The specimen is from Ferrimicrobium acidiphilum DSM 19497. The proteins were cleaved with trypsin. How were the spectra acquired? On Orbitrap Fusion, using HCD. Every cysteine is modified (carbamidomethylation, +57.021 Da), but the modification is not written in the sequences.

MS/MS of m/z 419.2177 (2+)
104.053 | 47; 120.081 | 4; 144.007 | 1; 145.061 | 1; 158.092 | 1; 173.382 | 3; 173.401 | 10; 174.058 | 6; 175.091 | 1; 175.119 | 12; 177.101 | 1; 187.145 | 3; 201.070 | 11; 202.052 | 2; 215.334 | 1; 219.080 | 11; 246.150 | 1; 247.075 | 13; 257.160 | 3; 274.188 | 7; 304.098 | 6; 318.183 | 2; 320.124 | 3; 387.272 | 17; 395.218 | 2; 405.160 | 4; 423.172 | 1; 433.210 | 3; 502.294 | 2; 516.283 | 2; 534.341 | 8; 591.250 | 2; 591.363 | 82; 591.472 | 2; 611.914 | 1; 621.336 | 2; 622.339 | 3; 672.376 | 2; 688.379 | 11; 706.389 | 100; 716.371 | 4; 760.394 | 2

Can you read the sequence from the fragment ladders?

The uncharged mass of the precursor at m/z 419.2177 (2+) is 836.421 Da.

y ions: C-terminus first, starting mass water plus a proton (19.018):
y1 175.119: +156.101 = R
y2 274.188: +99.069 = V
y3 387.272: +113.084 = L/I
y4 534.341: +147.069 = F
y5 591.363: +57.022 = G
y6 706.389: +115.026 = D
Between the last y ion and the whole peptide (MH+): 131.04 = M

Reading the b ions from the N-terminus, with a proton (1.007) as the start:
b2 247.075: +246.068 = perhaps D + M (order unknown)
b3 304.098: +57.023 = G

The peptide in the match is MDGFLVR, at 836.421 Da by calculation. Telling L from I takes more than these masses.

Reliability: 99%
Matched peaks:
imm M	104.053
imm F	120.081
y1-NH3	158.092
y1	175.119
a2	219.080
b2	247.075
y2-NH3	257.160
y2	274.188
b3	304.098
internal-GFL	318.183
internal-DGF	320.124
y3	387.272
internal-DGFL	433.210
y4	534.341
y5	591.363
y6-H2O	688.379
y6	706.389